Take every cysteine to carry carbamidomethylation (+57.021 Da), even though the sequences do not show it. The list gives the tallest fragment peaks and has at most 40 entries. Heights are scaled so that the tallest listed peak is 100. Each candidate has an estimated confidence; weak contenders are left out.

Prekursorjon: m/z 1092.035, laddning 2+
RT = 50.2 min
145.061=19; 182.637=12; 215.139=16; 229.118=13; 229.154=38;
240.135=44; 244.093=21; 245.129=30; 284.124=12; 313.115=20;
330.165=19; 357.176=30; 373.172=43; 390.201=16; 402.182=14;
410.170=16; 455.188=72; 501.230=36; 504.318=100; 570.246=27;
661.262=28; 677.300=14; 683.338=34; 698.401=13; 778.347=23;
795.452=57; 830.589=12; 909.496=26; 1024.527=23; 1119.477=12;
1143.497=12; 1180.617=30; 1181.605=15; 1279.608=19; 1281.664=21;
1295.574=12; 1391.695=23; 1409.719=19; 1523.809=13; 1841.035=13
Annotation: 504.318 -> y4, 795.452 -> y7, 240.135 -> b2-H2O, 373.172 -> b3, 501.230 -> b4, 357.176 -> LDQ internal, 1180.617 -> y11, 245.129 -> PF internal, 661.262 -> b5, 909.496 -> y8, 1024.527 -> y9, 244.093 -> DQ internal, 1281.664 -> y12, 145.061 -> b1, 1409.719 -> y13, 402.182 -> QCI internal, 698.401 -> y6, 229.118 -> LD internal
Top candidate: (carb)-TLDQCIQTGVDNPGHPFIK
ID confidence: 99%
Modified residues: carbamylation on the N-terminus
Cleavages seen: 12 of 18

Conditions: Sample from Homo sapiens. Recorded for this sample: clinical group: histologically normal; time: adult; material: heart; extract: basic reversed-phase peptide fractionation; method: basic reversed-phase fractionation, LTQ Orbitrap Velos; fraction: 10. The peptide ions were fragmented by HCD.